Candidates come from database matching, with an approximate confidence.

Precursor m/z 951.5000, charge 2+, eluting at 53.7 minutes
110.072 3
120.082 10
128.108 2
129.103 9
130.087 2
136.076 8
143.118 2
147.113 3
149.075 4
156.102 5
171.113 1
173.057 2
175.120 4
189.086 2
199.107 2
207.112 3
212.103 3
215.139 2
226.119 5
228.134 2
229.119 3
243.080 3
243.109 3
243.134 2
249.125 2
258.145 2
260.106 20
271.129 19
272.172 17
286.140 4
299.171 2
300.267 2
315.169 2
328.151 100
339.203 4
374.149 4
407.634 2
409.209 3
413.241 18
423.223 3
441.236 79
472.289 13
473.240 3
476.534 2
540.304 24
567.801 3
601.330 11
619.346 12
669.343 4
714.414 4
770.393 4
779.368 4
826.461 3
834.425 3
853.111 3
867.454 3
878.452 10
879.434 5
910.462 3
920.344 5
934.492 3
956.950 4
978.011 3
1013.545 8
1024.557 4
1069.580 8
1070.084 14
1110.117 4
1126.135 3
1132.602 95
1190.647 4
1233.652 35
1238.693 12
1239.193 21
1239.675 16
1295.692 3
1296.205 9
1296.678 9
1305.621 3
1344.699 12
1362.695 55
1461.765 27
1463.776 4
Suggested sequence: (+42.01)-LDGLVETPTGYIESLPR
P(correct): 0.99
Other possibilities: n/a
Modifications: acetylation on the N-terminus
Monoisotopic mass: 1900.9782 Da
Mass error: +3.8 ppm
Backbone bonds with an ion: 14 of 16
Measured neutral mass: 1900.985 Da
What each peak is:
- y1, 175.12
- y2, 272.17
- y4, 472.29
- y5, 601.33
- y6, 714.41
- y8, 934.49
- y10, 1132.60
- y11, 1233.65
- y12, 1362.70
- y13, 1461.77
- b1, 156.10
- b2, 271.13
- b3, 328.15
- b4, 441.24
- b5, 540.30
- b6, 669.34
- b7, 770.39
- b8, 867.45
- b4-H2O, 423.22
- a1, 128.11
- a2, 243.13
- a4, 413.24
- GL-CO internal, 143.12
- GL internal, 171.11
- DG internal, 173.06
- TP internal, 199.11
- VE internal, 229.12
- DGL internal, 286.14
- imm Y, 136.08

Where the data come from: Sampled organism(s): Homo sapiens. The digestion used trypsin. The fragmentation method was HCD.